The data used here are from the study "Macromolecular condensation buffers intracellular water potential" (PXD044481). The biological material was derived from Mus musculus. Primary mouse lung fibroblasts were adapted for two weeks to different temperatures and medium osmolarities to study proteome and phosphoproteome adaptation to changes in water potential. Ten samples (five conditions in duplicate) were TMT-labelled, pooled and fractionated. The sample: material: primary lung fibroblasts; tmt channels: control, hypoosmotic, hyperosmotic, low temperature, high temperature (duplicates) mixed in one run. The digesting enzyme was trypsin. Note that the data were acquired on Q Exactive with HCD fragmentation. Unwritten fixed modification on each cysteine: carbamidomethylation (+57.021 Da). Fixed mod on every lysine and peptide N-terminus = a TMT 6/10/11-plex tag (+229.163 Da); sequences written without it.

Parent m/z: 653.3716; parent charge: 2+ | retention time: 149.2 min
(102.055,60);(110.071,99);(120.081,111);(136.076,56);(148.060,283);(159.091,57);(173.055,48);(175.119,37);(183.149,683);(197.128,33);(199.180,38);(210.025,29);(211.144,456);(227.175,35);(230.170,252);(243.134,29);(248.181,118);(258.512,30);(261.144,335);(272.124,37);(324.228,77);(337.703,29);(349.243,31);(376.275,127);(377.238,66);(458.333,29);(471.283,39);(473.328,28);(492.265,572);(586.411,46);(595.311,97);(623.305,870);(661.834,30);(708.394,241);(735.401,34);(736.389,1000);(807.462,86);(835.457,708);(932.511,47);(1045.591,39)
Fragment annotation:
- 102.055: imm. E
- 120.081: imm. F
- 148.060: y1
- 183.149: internal-PI-CO
- 197.128: internal-VP
- 199.180: internal-IL-CO
- 211.144: internal-PI
- 227.175: internal-IL
- 230.170: tag ion
- 243.134: y2-H2O
- 261.144: y2
- 324.228: internal-PIL
- 349.243: a1
- 377.238: b1
- 471.283: y4
- 492.265: b2
- 595.311: a3
- 623.305: b3
- 708.394: a4
- 736.389: b4
- 807.462: a5
- 835.457: b5
- 932.511: b6
- 1045.591: b7
Suggested sequence: FDMIVPILE 99%
Modified residues: only the fixed ones; Chemical formula: C59[13C]4H101N10[15N]O16S; Theoretical neutral mass: 1304.7253 Da; Error: +2.6 ppm; Bond coverage: 8 of 8; Protein match: Scaffold protein ILK (Ilk, O55222); Residues: 439-447; Species: Mus musculus; Observed mass: 1304.729 Da; Residues the ladder does not order: none